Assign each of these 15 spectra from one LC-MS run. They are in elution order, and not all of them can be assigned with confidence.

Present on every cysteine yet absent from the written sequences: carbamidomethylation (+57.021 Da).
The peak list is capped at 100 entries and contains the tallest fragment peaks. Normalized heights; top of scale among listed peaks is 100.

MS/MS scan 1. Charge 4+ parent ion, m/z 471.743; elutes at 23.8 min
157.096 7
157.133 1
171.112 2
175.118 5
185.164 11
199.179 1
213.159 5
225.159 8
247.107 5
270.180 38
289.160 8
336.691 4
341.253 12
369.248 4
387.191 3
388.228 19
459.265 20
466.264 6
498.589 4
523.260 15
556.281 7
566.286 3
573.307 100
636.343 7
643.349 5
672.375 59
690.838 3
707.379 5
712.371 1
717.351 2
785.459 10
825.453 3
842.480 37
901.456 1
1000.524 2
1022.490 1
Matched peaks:
175.12 y1
523.26 y4
636.34 y5
707.38 y6
901.46 y8
1000.52 y9
690.84 y12^2
498.59 y13^3
556.28 y10-H2O^2
1022.49 b9-H2O
Top hit: QYVINHEVGHAIGYQR
Conf.: fairly confident, 90%
Mods: none; Chemical formula: C84H126N26O24; Bonds covered: 8 of 15; Precursor neutral mass: 1882.943 Da; Order not fixed by the main ion series: Q1-V3, N5-E7, G9-H10, G13-Q15
Likely also present: VGLVNAVNR, 2+, precursor 471.28. Ions: b2 157.10, b3 270.18, y2 289.16, b4 369.25, y3 388.23, y4 459.27, y5 573.31, y6 672.38, y7 785.46, y8 842.48

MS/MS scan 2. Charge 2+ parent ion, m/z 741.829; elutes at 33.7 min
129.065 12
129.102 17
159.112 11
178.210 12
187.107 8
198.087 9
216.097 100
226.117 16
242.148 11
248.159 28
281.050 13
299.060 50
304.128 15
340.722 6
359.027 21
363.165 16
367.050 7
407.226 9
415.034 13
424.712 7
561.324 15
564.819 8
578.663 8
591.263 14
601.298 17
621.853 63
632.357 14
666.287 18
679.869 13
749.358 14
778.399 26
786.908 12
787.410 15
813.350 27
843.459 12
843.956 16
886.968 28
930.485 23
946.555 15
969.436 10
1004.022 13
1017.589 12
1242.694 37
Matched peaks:
666.29 y6
813.35 y7
969.44 y9
591.26 y11^2
187.11 b2
749.36 y7-CH4SO
159.11 a2
Top hit: SVDPDGVFASDM(ox)AR
Conf.: fairly confident, 90%
Mods: oxidation on M12; Chemical formula: C61H95N17O24S; Bonds covered: 5 of 13; Precursor neutral mass: 1481.643 Da; Order not fixed by the main ion series: S1-V2, P4-D5, G6-V7, A9-R14
Likely also present: TNFSSLQSDPQASKVAALETK, 3+, precursor 741.38. Ions: b2 216.10, y2 248.16, b3 363.17, y5 561.32, y6 632.36, y9 946.56, y10 1017.59, y12 1242.69

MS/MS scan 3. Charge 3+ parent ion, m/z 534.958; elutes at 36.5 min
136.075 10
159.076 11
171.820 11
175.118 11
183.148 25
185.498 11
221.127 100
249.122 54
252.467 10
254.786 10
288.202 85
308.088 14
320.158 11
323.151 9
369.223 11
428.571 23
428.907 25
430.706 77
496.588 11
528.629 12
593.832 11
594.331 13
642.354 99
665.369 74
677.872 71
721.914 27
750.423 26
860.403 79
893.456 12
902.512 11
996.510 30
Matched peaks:
175.12 y1
288.20 y2
593.83 y11^2
642.35 y12^2
428.57 y12^3
677.87 y13^2
249.12 b2
320.16 b3
221.13 a2
428.91 y12^3 13C
594.33 y11^2 13C
Top hit: TFAPGSDVVIGRDLR
Conf.: fairly confident, 90%
Mods: none; Chemical formula: C70H115N21O22; Bonds covered: 5 of 14; Precursor neutral mass: 1601.852 Da; Order not fixed by the main ion series: T1-F2, G5-D13

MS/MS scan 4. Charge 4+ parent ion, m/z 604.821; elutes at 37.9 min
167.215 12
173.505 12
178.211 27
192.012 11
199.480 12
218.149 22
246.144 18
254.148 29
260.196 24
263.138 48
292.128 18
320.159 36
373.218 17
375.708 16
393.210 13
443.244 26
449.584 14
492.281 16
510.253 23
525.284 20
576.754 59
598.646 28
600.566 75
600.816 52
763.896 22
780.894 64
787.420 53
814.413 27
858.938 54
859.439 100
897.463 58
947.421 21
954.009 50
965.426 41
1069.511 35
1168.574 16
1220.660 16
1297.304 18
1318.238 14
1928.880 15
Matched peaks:
218.15 y2
510.25 y4
763.90 y13^2
814.41 y14^2
787.42 b14^2
525.28 b14^3
897.46 b16^2
598.65 b16^3
954.01 b17^2
600.57 precursor-NH3^4
600.82 precursor-NH3^4 13C
Top hit: EGRVPLHTLRADIDYGLYEAK
Conf.: fairly confident, 90%
Mods: none; Chemical formula: C108H170N30O33; Bonds covered: 6 of 20; Precursor neutral mass: 2415.255 Da; Order not fixed by the main ion series: E1-H7, L9-D14, Y15-G16, Y18-E19, A20-K21

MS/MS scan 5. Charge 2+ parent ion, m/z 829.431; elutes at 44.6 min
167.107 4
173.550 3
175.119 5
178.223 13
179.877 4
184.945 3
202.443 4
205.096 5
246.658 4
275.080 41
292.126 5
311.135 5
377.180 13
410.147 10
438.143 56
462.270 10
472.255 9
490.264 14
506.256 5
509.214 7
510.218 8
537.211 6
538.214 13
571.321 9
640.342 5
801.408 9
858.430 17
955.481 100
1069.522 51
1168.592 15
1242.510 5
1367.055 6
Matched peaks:
175.12 y1
801.41 y7
858.43 y8
955.48 y9
1069.52 y10
1168.59 y11
377.18 b4
490.26 b5
472.26 b5-H2O
571.32 b6-H2O
462.27 a5
205.10 internal-FG
Top hit: ATFGLVNPGPSAEELR
Conf.: fairly confident, 90%
Mods: none; Chemical formula: C73H116N20O24; Bonds covered: 7 of 15; Precursor neutral mass: 1656.847 Da; Order not fixed by the main ion series: A1-G4, P10-L15

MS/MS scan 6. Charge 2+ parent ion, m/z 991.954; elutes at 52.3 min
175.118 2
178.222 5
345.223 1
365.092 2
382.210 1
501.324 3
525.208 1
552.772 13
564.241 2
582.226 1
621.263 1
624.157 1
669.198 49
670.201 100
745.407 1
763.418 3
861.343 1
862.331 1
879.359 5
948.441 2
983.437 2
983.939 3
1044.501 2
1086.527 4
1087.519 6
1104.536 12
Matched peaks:
175.12 y1
345.22 y3
501.32 y4
763.42 y6
1104.54 y9
552.77 y9^2
948.44 y17^2
879.36 b9
745.41 y6-H2O
1086.53 y9-H2O
1087.52 y9-NH3
861.34 b9-H2O
862.33 b9-NH3
983.44 precursor-NH3^2
564.24 internal-PFGFD
983.94 precursor-NH3^2 13C
Top hit: SGNGPFGFDPEDFDRVAR
Conf.: fairly confident, 90%
Mods: none; Chemical formula: C87H123N25O29; Bonds covered: 6 of 17; Precursor neutral mass: 1981.893 Da; Order not fixed by the main ion series: G2-D9, P10-D12, F13-D14, V16-A17

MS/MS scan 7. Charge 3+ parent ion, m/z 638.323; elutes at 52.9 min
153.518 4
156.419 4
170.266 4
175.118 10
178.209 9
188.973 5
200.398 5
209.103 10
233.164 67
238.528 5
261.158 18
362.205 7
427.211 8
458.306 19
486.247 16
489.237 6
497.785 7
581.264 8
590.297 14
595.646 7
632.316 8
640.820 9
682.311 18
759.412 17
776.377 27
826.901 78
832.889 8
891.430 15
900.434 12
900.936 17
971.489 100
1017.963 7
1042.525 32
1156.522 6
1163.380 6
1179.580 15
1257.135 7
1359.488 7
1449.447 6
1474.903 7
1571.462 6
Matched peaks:
175.12 y1
458.31 y4
759.41 y6
971.49 y8
486.25 y8^2
1042.53 y9
1179.58 y10
590.30 y10^2
640.82 y11^2
776.38 y14^2
826.90 y15^2
900.43 y16^2
261.16 b2
362.21 b3
891.43 y16-H2O^2
427.21 b8-H2O^2
233.16 a2
632.32 precursor-H2O^3
209.10 internal-HA
900.94 y16^2 13C
Top hit: LFTGDVTHAPDWDAVLR
Conf.: confident, 99%
Mods: none; Chemical formula: C87H129N23O26; Bonds covered: 10 of 16; Precursor neutral mass: 1911.947 Da; Order not fixed by the main ion series: G4-V6, P10-D11, W12-D13, A14-L16

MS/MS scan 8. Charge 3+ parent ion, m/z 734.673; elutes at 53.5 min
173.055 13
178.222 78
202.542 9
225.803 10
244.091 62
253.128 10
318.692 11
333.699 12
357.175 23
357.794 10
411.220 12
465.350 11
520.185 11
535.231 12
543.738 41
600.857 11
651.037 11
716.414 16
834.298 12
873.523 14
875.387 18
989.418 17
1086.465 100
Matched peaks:
411.22 y3
989.42 y8
1086.47 y9
543.74 y9^2
173.06 b2
244.09 b3
357.18 b4
Top hit: DGALVNLMNSTPDGDYQTYK
Conf.: fairly confident, 90%
Mods: none; Chemical formula: C94H144N24O35S; Bonds covered: 6 of 19; Precursor neutral mass: 2200.997 Da; Order not fixed by the main ion series: D1-G2, V5-T11, D13-Q17, T18-K20

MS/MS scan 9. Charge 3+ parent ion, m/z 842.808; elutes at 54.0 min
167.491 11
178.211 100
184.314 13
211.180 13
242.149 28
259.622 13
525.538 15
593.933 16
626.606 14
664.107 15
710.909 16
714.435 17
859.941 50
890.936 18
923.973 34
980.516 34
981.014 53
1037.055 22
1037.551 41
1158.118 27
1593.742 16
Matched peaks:
859.94 y16^2
923.97 y17^2
980.52 y18^2
1037.06 y19^2
981.01 y18^2 13C
1037.55 y19^2 13C
Top hit: VILQLIQPTSGSVRFEGQELVGR
Conf.: tentative, 60%
Precursor neutral mass: 2525.402 Da

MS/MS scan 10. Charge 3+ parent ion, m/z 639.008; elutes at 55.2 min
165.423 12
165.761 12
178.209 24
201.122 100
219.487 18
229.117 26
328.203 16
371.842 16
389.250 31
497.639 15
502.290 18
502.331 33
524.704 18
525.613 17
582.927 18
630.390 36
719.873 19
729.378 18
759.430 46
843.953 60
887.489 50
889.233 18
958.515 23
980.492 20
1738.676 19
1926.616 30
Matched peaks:
389.25 y3
502.33 y4
630.39 y5
759.43 y6
887.49 y8
958.52 y9
843.95 y16^2
229.12 b2
729.38 b7
201.12 a2
Top hit: DIGIDKSDLAGAEQLLTR
Conf.: fairly confident, 90%
Mods: none; Chemical formula: C81H139N23O30; Bonds covered: 8 of 17; Precursor neutral mass: 1914.002 Da; Order not fixed by the main ion series: D1-I2, G3-S7, D8-L9, G11-A12, L16-R18

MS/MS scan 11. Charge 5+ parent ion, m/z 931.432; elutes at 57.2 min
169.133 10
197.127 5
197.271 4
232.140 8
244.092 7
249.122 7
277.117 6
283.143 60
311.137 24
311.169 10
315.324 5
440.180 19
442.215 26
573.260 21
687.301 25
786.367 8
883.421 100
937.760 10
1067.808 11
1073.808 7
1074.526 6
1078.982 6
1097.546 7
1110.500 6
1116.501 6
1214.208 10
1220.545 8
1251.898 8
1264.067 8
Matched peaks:
232.14 y2
573.26 y5
687.30 y6
786.37 y7
883.42 y8
442.22 y8^2
1097.55 y10
311.14 b2
440.18 b3
283.14 a2
169.13 internal-PV-CO
197.13 internal-PV
244.09 internal-DQ
249.12 internal-FE-CO
277.12 internal-FE
311.17 internal-PVN
Top hit: YFEFDQANVTEDVTHSFYEGNRPLHPFEGETIPVNPEDGR
Conf.: tentative, 60%
Precursor neutral mass: 4652.124 Da

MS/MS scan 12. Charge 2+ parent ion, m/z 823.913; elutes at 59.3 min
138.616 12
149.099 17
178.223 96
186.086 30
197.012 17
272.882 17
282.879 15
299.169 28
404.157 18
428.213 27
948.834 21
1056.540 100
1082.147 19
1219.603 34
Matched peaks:
1056.54 y9
1219.60 y10
186.09 b2
299.17 b3
428.21 b4
Top hit: ANIEYPLEIAGWDR
Conf.: fairly confident, 90%
Mods: none; Chemical formula: C75H111N19O23; Bonds covered: 4 of 13; Precursor neutral mass: 1645.811 Da; Order not fixed by the main ion series: A1-N2, P6-R14

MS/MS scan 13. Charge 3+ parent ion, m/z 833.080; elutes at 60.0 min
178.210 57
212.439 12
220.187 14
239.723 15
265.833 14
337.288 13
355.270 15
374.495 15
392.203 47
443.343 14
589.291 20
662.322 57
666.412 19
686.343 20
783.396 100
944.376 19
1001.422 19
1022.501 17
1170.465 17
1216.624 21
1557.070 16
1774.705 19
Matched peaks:
589.29 y5
686.34 y6
783.40 y7
392.20 y7^2
1022.50 y9-NH3
Top hit: ELEEIRDMISELQQPPPTTDR
Conf.: tentative, 60%
Precursor neutral mass: 2496.218 Da

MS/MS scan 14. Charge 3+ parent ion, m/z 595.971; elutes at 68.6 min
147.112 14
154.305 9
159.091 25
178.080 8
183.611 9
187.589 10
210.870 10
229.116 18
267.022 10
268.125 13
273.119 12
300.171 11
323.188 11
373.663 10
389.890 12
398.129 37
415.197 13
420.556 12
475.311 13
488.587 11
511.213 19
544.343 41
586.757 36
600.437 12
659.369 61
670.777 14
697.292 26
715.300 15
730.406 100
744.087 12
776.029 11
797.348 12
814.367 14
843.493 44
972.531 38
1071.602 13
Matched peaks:
147.11 y1
544.34 y5
659.37 y6
730.41 y7
843.49 y8
972.53 y9
1071.60 y10
715.30 b6
814.37 b7
398.13 b4-H2O
511.21 b5-H2O
697.29 b6-H2O
797.35 b7-NH3
273.12 a3
229.12 internal-DL
300.17 internal-LW
415.20 internal-DLW
159.09 immonium W
Top hit: EGNDLWVELADANVLK
Conf.: fairly confident, 90%
Mods: none; Chemical formula: C79H124N20O27; Bonds covered: 7 of 15; Precursor neutral mass: 1784.891 Da; Order not fixed by the main ion series: E1-W6, A12-L15

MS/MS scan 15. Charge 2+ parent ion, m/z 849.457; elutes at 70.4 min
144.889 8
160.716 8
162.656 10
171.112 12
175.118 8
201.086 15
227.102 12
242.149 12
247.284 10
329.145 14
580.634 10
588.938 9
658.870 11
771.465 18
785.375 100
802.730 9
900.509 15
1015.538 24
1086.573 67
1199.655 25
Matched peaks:
175.12 y1
771.47 y7
900.51 y8
1015.54 y9
1086.57 y10
1199.66 y11
171.11 b2
242.15 b3
201.09 internal-AE
329.15 internal-AEQ
Top hit: AVAEQLADEAAELVLR
Conf.: confident, 99%
Mods: none; Chemical formula: C73H124N20O26; Bonds covered: 8 of 15; Precursor neutral mass: 1696.899 Da; Order not fixed by the main ion series: A1-V2, E4-Q5, A10-L15

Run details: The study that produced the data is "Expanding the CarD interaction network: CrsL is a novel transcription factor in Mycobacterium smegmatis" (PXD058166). Source organism: Mycolicibacterium smegmatis. Anti-FLAG M2 resin immunoprecipitation from lysates, elution with 3x FLAG peptide, tryptic digestion; nanoLC on Acclaim PepMap100 50 cm column coupled to Orbitrap Fusion Lumos, label-free. Digested with trypsin. Note that the data were acquired on Orbitrap Fusion Lumos with HCD fragmentation.